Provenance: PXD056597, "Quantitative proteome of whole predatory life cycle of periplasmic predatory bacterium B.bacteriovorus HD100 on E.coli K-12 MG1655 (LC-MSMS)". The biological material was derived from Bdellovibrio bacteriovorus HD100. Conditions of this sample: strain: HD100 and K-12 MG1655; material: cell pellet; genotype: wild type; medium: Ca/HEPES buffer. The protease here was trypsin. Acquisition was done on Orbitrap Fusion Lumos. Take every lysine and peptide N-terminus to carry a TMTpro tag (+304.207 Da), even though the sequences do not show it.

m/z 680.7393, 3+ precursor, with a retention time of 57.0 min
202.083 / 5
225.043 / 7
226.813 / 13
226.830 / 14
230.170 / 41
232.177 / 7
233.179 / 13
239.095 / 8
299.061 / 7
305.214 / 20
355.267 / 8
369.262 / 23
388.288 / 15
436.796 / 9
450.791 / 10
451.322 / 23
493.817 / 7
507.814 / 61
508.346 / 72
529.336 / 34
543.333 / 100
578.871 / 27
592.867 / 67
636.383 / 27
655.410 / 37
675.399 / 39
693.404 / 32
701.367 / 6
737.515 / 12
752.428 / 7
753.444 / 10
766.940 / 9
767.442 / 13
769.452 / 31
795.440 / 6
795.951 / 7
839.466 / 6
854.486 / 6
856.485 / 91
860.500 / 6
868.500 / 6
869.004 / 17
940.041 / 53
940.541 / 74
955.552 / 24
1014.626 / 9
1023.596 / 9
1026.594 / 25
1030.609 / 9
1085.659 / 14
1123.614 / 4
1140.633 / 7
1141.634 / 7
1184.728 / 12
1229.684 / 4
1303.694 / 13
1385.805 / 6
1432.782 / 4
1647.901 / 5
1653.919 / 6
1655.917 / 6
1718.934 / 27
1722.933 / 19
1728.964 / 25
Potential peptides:
#1 KYNAVSNFGK [99%]
Elemental formula: C75[13C]21H153N17[15N]6O24
Calculated monoisotopic mass: 2039.1985 Da
Precursor error: -1.2 ppm
Share of listed intensity explained: 57%
Backbone bonds with an ion: 9 of 9
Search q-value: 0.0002
Precursor neutral mass: 2039.196 Da
Residues the ladder does not order: none
Fragment annotation:
543.333 → b4^2
856.485 → y5
508.346 → y2
592.867 → b5^2
507.814 → b3^2
655.410 → y3
693.404 → b7^2
769.452 → y4
636.383 → b6^2
1026.594 → y7
955.552 → y6
451.322 → y1
369.262 → b1^2
305.214 → tag ion
1085.659 → b4
1303.694 → y9
767.442 → b8^2 13C
1184.728 → b5
737.515 → b1
450.791 → b2^2
766.940 → b8^2
1014.626 → b3
1141.634 → y8 13C
1140.633 → y8
752.428 → y4-NH3
1385.805 → b7
202.083 → int. SN
1123.614 → y8-NH3